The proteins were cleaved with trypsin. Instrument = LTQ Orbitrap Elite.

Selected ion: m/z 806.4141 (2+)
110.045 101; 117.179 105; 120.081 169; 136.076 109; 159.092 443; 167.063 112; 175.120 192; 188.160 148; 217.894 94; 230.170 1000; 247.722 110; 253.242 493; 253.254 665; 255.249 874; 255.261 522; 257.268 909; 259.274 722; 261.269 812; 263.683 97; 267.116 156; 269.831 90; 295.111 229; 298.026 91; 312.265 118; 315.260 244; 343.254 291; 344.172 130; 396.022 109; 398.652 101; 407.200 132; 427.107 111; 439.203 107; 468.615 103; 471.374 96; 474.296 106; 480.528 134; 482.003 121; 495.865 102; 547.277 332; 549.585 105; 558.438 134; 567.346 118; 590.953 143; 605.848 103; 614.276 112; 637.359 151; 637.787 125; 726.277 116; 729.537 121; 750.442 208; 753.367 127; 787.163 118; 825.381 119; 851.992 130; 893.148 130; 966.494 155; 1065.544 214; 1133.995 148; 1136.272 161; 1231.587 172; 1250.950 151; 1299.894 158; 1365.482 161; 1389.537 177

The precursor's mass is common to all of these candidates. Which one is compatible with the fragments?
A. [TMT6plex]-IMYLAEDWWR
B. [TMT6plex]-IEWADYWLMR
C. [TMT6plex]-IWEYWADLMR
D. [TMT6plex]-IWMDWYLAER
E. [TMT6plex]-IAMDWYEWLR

Candidate A: [TMT6plex]-IMYLAEDWWR. Matched ions (b and y): 7 for A, 2 for B, 2 for C, 2 for D and 2 for E.

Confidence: firm, 99%
Annotated peaks:
  175.120 y1 +R
  547.277 y3 +WW
  343.254 b1 +[TMT6plex]-I
  474.296 b2 +M
  637.359 b3 +Y
  750.442 b4 +L
  1065.544 b7 +AED
  344.172 y2-NH3
  315.260 a1
  136.076 imm Y
  159.092 imm W
  230.170 intact tag